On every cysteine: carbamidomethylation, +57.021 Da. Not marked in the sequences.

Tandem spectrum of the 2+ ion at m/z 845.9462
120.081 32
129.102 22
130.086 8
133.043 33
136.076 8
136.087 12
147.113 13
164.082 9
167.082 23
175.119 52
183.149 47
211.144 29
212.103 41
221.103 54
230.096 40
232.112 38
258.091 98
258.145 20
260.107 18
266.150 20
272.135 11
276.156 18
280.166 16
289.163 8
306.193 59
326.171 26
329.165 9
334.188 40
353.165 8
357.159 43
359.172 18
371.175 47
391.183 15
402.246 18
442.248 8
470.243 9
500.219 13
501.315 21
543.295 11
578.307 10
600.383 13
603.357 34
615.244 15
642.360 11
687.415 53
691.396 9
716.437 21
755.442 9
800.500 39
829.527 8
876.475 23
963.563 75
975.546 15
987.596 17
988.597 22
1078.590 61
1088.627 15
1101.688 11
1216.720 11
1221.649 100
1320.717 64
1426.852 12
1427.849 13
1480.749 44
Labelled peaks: 175.119 [y(1)], 289.163 [y(2)], 402.246 [y(3)], 501.315 [y(4)], 600.383 [y(5)], 687.415 [y(6)], 800.500 [y(7)], 963.563 [y(8)], 1078.590 [y(9)], 1221.649 [y(10)], 1320.717 [y(11)], 1480.749 [y(12)], 211.144 [b(2)], 371.175 [b(3)], 470.243 [b(4)], 272.135 [y(2)-NH3], 353.165 [b(3)-H2O], 183.149 [a(2)], 442.248 [a(4)], 230.096 [int PC-CO], 232.112 [int CV-CO], 258.091 [int PC], 260.107 [int CV], 357.159 [int PCV], 500.219 [int PCVE[Methyl]], 615.244 [int PCVE[Methyl]D], 133.043 [imm C(cam)], 136.076 [imm Y]
Ranking:
1) LPCVE[Methyl]DYLSVVLNR (very likely)
Monoisotopic mass: 1689.8760 Da | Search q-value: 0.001 | Measured neutral mass: 1689.878 Da | Order not shown by the fragments: L1-P2

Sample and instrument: The enzyme used for digestion was trypsin. Instrument: Q Exactive (fragmentation by HCD).